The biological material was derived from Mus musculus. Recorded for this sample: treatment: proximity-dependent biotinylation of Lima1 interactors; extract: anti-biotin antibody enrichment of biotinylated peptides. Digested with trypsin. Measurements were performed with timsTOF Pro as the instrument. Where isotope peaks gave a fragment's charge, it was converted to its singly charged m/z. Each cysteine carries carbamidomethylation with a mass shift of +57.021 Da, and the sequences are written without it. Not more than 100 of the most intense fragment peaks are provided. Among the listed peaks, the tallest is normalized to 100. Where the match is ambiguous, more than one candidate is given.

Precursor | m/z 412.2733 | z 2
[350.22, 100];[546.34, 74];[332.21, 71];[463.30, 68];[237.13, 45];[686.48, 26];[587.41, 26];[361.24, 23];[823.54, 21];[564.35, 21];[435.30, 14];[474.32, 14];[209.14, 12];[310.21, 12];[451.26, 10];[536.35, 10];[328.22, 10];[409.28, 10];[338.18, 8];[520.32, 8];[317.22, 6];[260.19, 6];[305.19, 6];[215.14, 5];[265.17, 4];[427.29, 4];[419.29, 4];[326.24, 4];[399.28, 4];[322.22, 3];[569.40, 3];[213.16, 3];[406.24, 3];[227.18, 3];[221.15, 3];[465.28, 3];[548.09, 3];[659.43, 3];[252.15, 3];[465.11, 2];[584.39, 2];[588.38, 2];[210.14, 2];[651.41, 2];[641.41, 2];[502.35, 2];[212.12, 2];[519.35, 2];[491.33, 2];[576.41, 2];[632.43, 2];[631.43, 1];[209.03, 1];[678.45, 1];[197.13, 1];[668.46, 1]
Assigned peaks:
260.19,y2+
361.24,y3+
474.32,y4+
587.41,y5+
686.48,y6+
237.13,b2+
350.22,b3+
463.30,b4+
564.35,b5+
569.40,y5-H2O+
668.46,y6-H2O+
332.21,b3-H2O+
546.34,b5-H2O+
659.43,b6-H2O+
209.14,a2+
322.22,a3+
435.30,a4+
536.35,a5+
823.54,parent+
197.13,internal LT-H2O
213.16,internal VL
215.14,internal LT
227.18,internal LL
310.21,internal LLT-H2O
326.24,internal VLL
328.22,internal LLT
427.29,internal VLLT
210.14,a2+ iso1
Peptide: HVLLTIK, 75%
Neutral mass: 822.532 Da